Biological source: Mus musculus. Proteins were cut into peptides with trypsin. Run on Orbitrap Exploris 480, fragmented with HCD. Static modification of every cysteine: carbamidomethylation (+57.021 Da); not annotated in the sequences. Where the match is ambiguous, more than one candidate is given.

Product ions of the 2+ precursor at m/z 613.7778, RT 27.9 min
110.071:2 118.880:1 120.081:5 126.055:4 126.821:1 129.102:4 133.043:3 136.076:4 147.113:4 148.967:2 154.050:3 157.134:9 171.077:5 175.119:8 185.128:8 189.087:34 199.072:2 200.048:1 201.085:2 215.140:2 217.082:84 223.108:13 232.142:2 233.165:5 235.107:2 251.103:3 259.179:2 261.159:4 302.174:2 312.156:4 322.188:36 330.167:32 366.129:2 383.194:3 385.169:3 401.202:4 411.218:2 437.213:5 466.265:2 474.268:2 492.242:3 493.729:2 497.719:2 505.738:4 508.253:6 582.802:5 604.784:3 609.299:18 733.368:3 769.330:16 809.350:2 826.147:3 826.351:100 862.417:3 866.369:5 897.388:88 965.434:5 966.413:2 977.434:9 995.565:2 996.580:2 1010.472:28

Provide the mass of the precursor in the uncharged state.
It comes to 1225.541 Da, via (m/z − 1.00728) × 2.

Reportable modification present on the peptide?
No modifications to list.

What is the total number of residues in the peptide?
The peptide has 11 residues.

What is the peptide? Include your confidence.
SELAGCTADFR
Certainty: high, 99%

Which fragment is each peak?
826.351 y7
897.388 y8
217.082 b2
322.188 y2
189.087 a2
330.167 b3
1010.472 y9
609.299 y5
769.330 y6
157.134 int LA-CO
175.119 y1
185.128 int LA
508.253 y4
120.081 imm F
437.213 y3
401.202 b4
505.738 y9(2+)
312.156 b3-H2O
385.169 y6(2+)
383.194 b4-H2O
133.043 imm C(cam)
199.072 b2-H2O
302.174 a3